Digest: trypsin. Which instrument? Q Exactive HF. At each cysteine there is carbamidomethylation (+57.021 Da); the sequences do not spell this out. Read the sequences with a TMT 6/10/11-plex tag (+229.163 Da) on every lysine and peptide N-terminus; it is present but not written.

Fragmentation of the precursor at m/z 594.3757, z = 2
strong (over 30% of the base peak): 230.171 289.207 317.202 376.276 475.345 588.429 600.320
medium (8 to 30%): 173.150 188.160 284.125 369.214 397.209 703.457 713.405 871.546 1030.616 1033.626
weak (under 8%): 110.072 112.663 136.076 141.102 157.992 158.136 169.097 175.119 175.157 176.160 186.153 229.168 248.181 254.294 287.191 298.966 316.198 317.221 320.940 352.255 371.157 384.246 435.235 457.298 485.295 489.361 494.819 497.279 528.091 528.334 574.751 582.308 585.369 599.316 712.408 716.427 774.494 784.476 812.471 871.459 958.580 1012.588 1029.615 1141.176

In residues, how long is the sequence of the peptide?
Residue count: 7.

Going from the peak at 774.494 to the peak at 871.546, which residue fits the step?
The separation is 97.052, consistent with proline (P) at residue mass 97.053.

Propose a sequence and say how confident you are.
SPADIVK
Confidence in the match: high

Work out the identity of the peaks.
141.102 [int PA-CO], 169.097 [int PA], 230.171 [tag ion], 284.125 [int PAD], 289.207 [a1], 317.202 [b1], 376.276 [y1], 397.209 [int PADI], 457.298 [a3], 475.345 [y2], 485.295 [b3], 582.308 [b4-H2O], 585.369 [parent-H2O^2], 588.429 [y3], 600.320 [b4], 703.457 [y4], 713.405 [b5], 774.494 [y5], 784.476 [a6], 812.471 [b6], 871.546 [y6]